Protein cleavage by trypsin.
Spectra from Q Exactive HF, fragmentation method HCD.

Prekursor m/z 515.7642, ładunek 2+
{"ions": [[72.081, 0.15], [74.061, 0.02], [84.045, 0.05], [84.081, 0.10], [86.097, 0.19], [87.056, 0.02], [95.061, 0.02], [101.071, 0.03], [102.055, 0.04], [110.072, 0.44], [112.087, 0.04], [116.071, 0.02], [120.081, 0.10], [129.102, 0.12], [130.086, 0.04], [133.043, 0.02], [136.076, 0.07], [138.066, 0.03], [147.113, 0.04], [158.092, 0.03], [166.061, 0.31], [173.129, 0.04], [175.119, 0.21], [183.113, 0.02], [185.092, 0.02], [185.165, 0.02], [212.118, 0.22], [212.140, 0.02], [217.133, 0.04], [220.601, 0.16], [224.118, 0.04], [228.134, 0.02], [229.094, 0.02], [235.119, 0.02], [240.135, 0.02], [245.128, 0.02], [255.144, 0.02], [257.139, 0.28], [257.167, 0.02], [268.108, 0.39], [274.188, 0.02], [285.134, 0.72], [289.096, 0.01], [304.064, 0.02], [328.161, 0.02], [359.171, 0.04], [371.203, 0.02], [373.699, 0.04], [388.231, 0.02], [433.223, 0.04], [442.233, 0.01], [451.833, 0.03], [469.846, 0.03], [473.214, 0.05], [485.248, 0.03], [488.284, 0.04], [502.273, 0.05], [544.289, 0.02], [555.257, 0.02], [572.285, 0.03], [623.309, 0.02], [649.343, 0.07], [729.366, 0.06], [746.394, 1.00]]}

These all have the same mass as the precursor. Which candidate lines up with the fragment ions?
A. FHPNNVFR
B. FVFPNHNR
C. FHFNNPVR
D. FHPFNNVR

Choose D, FHPFNNVR. b and y ions that find a matching peak: 6 for A, 2 for B, 6 for C and 9 for D.

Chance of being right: 99%
Fragment matches:
72.081	imm. V
87.056	imm. N
110.072	imm. H
112.087	imm. R-17
120.081	imm. F
158.092	y1-17
175.119	y1
217.133	internal PF-28
229.094	internal NN
235.119	internal HP
245.128	internal PF
257.139	a2
274.188	y2
285.134	b2
328.161	internal NNV
359.171	internal PFN
371.203	y3-17
373.699	y6(2+)
388.231	y3
442.233	y7(2+)
473.214	internal PFNN
485.248	y4-17
502.273	y4
572.285	internal PFNNV
649.343	y5
729.366	y6-17
746.394	y6